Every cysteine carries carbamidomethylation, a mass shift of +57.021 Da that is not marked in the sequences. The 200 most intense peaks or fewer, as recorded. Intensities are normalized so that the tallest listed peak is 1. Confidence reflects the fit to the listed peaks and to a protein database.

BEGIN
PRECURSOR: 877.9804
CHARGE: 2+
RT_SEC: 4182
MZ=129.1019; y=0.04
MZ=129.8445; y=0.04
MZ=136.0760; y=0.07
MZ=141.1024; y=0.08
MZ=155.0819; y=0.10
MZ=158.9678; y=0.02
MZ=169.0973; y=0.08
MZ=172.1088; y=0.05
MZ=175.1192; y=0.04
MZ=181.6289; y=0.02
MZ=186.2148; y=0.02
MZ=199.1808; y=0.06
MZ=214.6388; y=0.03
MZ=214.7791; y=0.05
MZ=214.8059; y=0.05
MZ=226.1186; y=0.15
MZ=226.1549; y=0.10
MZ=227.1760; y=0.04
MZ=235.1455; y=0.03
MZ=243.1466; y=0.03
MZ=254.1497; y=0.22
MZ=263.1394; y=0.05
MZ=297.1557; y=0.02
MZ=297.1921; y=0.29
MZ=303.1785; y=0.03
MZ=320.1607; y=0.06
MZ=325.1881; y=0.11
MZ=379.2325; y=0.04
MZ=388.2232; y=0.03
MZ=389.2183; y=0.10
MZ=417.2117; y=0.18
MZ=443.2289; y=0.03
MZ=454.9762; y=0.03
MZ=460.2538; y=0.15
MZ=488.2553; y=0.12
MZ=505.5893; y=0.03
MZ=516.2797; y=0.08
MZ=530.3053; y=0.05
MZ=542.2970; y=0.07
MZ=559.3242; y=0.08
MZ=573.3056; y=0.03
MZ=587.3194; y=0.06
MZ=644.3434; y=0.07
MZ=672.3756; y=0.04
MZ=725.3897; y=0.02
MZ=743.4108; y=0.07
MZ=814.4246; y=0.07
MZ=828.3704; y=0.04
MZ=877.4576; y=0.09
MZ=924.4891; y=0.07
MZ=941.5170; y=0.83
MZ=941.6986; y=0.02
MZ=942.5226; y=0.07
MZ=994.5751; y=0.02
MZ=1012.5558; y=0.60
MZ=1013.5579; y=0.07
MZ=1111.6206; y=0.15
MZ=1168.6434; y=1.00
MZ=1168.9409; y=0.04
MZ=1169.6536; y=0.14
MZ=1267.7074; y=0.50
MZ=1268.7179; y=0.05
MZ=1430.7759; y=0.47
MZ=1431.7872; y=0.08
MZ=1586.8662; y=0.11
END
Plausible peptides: {"APGVYVGVAPSGGIGGLGAR": "high"}
PTMs: none; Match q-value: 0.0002; From protein: Phakinin (Bfsp2, Q6NVD9); Position in protein: 54-73; Neutral mass: 1753.946 Da; Order taken from the database: A1-P2, P10-I14, G15-L17, G18-A19
Peak identities: 175.1192 y1 | 303.1785 y3 | 530.3053 y6 | 941.5170 y11 | 1012.5558 y12 | 1111.6206 y13 | 1168.6434 y14 | 1267.7074 y15 | 1430.7759 y16 | 1586.8662 y18 | 169.0973 b2 | 226.1186 b3 | 325.1881 b4 | 488.2553 b5 | 587.3194 b6 | 644.3434 b7 | 743.4108 b8 | 924.4891 y11-NH3 | 141.1024 a2 | 297.1921 a4 | 460.2538 a5 | 559.3242 a6 | 155.0819 int PG | 235.1455 int VY-CO | 254.1497 int PGV | 263.1394 int VY | 320.1607 int GVY | 417.2117 int PGVY | 516.2797 int PGVYV | 573.3056 int PGVYVG | 136.0760 Y immonium | 942.5226 y11 M+1 | 1013.5579 y12 M+1 | 1169.6536 y14 M+1 | 1268.7179 y15 M+1 | 1431.7872 y16 M+1

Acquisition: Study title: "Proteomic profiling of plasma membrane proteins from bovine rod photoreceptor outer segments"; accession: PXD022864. The study's record names Bos taurus and Mus musculus. Sample details: material: retina serial section; section number: 2. The digestion used trypsin. How were the spectra acquired? On Q Exactive HF, using HCD.